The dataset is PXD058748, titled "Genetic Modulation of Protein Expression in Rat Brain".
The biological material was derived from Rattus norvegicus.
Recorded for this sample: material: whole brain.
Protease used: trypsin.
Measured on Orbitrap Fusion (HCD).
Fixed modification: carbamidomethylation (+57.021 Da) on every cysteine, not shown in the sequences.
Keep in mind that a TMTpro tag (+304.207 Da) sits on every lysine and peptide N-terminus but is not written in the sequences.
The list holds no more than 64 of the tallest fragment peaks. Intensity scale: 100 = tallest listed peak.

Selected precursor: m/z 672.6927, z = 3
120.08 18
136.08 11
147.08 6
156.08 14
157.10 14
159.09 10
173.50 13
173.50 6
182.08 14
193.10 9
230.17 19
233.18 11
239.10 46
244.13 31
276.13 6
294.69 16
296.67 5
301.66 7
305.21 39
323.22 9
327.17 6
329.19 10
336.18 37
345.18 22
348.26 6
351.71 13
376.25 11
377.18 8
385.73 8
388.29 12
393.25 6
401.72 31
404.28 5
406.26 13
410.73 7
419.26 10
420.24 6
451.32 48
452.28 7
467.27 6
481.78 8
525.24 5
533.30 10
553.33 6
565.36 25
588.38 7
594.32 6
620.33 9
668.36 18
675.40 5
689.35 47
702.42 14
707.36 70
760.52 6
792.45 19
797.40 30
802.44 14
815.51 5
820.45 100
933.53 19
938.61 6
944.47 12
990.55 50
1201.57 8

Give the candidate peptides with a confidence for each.
TFDEFQELHNK
How sure: almost certain, 99%
Other candidates: nothing close

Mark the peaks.
451.32  y1
305.21  tag ion
797.40  b4
565.36  y2
120.08  Imm-F
668.36  b3
702.42  y3
406.26  b1
351.71  y3^2+
944.47  b5
1201.57  b7
553.33  b2
815.51  y4

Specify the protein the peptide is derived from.
Phosphatidylinositol 4-phosphate 3-kinase C2 domain-containing subunit alpha (Pik3c2a, D3ZTF6), residues 1463 to 1473.

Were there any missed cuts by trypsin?
None were missed.